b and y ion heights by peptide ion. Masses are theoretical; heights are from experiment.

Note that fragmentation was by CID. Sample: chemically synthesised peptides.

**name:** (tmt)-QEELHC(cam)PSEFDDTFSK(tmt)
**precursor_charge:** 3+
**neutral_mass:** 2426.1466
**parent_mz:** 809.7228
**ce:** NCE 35
m/z | intensidad | asignación
---: | ---: | ---:
358.23 | 5 | b1
376.28 | 28 | y1
433.73 | 23 | b5++
463.31 | 34 | y2
487.27 | 10 | b2
513.75 | 56 | b6++
544.78 | 4 | y7++
562.27 | 9 | b7++
605.79 | 14 | b8++
609.30 | 6 | y8++
610.38 | 42 | y3
616.31 | 41 | b3
652.81 | 14 | y9++
670.31 | 46 | b9++
701.34 | 53 | y10++
711.42 | 53 | y4
729.40 | 49 | b4
743.85 | 38 | b10++
781.36 | 100 | y11++
801.36 | 44 | b11++
826.45 | 39 | y5
849.89 | 14 | y12++
858.87 | 58 | b12++
866.46 | 52 | b5
906.43 | 22 | y13++
909.40 | 23 | b13++
941.48 | 39 | y6
970.95 | 11 | y14++
982.93 | 27 | b14++
1026.49 | 59 | b6
1035.47 | 5 | y15++
1088.55 | 34 | y7
1217.59 | 10 | y8
1304.62 | 4 | y9
1401.67 | 42 | y10
1561.70 | 3 | y11

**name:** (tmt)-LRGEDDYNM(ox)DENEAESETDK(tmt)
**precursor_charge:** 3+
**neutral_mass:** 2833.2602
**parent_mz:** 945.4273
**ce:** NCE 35
m/z | intensidad | asignación
---: | ---: | ---:
343.25 | 1 | b1
376.28 | 19 | y1
400.73 | 7 | b5++
458.24 | 13 | b6++
491.30 | 3 | y2
499.36 | 1 | b2
504.76 | 4 | y7++
539.77 | 2 | b7++
556.38 | 2 | b3
592.35 | 11 | y3
596.79 | 3 | b8++
626.30 | 2 | y9++
670.31 | 3 | b9++
685.42 | 5 | b4
690.82 | 1 | y10++
721.39 | 9 | y4
727.82 | 13 | b10++
748.33 | 1 | y11++
792.35 | 7 | b11++
800.45 | 9 | b5
808.42 | 24 | y5
821.85 | 6 | y12++
849.37 | 11 | b12++
878.87 | 6 | y13++
913.89 | 100 | b13++
915.47 | 27 | b6
937.47 | 12 | y6
949.41 | 2 | b14++
1008.50 | 15 | y7
1013.93 | 15 | b15++
1017.92 | 2 | y15++
1057.44 | 5 | b16++
1078.54 | 4 | b7
1121.97 | 5 | b17++
1137.55 | 4 | y8
1139.95 | 1 | y17++
1168.46 | 1 | y18++
1172.49 | 3 | b18++
1192.58 | 4 | b8
1230.00 | 8 | b19++
1246.51 | 3 | y19++
1251.59 | 4 | y9
1339.61 | 4 | b9
1380.63 | 7 | y10
1454.64 | 2 | b10
1495.66 | 2 | y11
1642.70 | 1 | y12
1697.73 | 1 | b12
1919.80 | 2 | y14

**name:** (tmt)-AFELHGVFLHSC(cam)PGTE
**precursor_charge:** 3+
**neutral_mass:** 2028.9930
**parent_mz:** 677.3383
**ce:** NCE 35
m/z | intensidad | asignación
---: | ---: | ---:
249.11 | 4 | y2
403.18 | 37 | y4
414.23 | 17 | b5++
442.75 | 26 | b6++
448.28 | 1 | b2
492.28 | 13 | b7++
563.21 | 6 | y5
565.81 | 16 | b8++
573.77 | 2 | y10++
577.32 | 28 | b3
602.28 | 1 | y11++
622.36 | 93 | b9++
650.24 | 7 | y6
690.40 | 31 | b4
727.35 | 14 | y13++
734.40 | 15 | b11++
787.30 | 5 | y7
791.87 | 6 | y14++
814.42 | 100 | b12++
827.46 | 4 | b5
862.94 | 2 | b13++
865.40 | 1 | y15++
884.48 | 2 | b6
891.45 | 21 | b14++
900.39 | 4 | y8
941.98 | 8 | b15++
983.55 | 2 | b7
1047.46 | 7 | y9
1130.62 | 1 | b8
1146.52 | 2 | y10
1203.55 | 8 | y11
1243.70 | 3 | b9

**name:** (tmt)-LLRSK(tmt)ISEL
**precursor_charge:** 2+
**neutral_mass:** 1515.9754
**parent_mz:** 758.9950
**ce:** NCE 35
m/z | intensidad | asignación
---: | ---: | ---:
343.25 | 4 | b1
456.34 | 3 | b2
528.87 | 10 | b5++
585.41 | 10 | b6++
587.87 | 3 | y8++
612.44 | 4 | b3
628.93 | 9 | b7++
693.45 | 100 | b8++
699.47 | 1 | b4
818.52 | 2 | y5
905.55 | 7 | y6
1061.65 | 2 | y7
1174.74 | 3 | y8

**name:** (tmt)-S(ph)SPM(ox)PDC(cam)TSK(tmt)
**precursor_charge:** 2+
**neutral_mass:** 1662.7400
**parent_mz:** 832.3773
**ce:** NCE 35
m/z | intensidad | asignación
---: | ---: | ---:
376.28 | 28 | y1
397.17 | 30 | b1
420.21 | 1 | y5++
463.31 | 21 | y2
468.74 | 4 | y6++
484.20 | 18 | b2
542.25 | 2 | y7++
564.36 | 17 | y3
581.25 | 8 | b3
590.78 | 6 | y8++
634.30 | 6 | y9++
724.39 | 100 | y4
728.29 | 40 | b4
825.34 | 1 | b5
936.47 | 61 | y6
940.37 | 37 | b6
1083.50 | 6 | y7
1100.40 | 5 | b7
1180.55 | 51 | y8
1267.59 | 32 | y9

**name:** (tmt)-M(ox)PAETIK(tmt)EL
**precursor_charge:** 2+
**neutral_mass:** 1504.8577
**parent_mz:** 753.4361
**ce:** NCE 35
m/z | intensidad | asignación
---: | ---: | ---:
377.21 | 28 | b1
481.29 | 3 | y6++
545.30 | 2 | b3
565.34 | 6 | y8++
618.40 | 12 | y3
623.37 | 10 | b7++
674.34 | 13 | b4
687.89 | 22 | b8++
731.49 | 10 | y4
775.39 | 2 | b5
832.53 | 19 | y5
888.47 | 3 | b6
961.58 | 6 | y6
1032.61 | 2 | y7
1129.67 | 100 | y8